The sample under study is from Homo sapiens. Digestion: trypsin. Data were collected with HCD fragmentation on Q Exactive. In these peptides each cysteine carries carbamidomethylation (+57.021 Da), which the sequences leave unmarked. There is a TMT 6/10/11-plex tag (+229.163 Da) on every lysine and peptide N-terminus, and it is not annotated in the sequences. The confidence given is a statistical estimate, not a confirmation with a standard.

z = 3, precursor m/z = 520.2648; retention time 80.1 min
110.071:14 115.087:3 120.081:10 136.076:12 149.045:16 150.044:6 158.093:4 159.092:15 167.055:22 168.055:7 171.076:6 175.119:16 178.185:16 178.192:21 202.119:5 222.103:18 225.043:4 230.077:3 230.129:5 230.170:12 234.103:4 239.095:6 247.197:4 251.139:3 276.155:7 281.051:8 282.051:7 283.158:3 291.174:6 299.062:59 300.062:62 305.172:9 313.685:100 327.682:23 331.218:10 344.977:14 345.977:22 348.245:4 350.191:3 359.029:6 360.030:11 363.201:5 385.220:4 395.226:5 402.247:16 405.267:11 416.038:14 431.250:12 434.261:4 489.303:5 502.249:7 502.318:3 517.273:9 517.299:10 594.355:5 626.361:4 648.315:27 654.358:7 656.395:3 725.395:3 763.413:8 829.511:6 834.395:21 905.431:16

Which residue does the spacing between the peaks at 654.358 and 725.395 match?
Measured gap 71.037 versus residue mass 71.037: a match to alanine (A).

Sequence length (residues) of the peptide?
The peptide has 10 residues.

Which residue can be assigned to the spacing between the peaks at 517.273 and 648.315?
The interval measures 131.042 and matches methionine (M), residue mass 131.040.

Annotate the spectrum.
* 175.119 = y1
* 402.247 = y3
* 517.273 = y4
* 648.315 = y5
* 834.395 = y6
* 905.431 = y7
* 331.218 = b1
* 517.299 = b2
* 654.358 = b3
* 327.682 = b3++
* 725.395 = b4
* 363.201 = b4++
* 158.093 = y1-NH3
* 385.220 = y3-NH3
* 489.303 = a2
* 626.361 = a3
* 110.071 = Imm-H
* 159.092 = Imm-W
* 230.170 = whole tag

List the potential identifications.
1. TWHAWMDNIR - high

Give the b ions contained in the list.
b1, b2, b3 and b4.

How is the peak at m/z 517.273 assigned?
m/z 517.273 = y4; the last 4 residues (DNIR), charge 1+.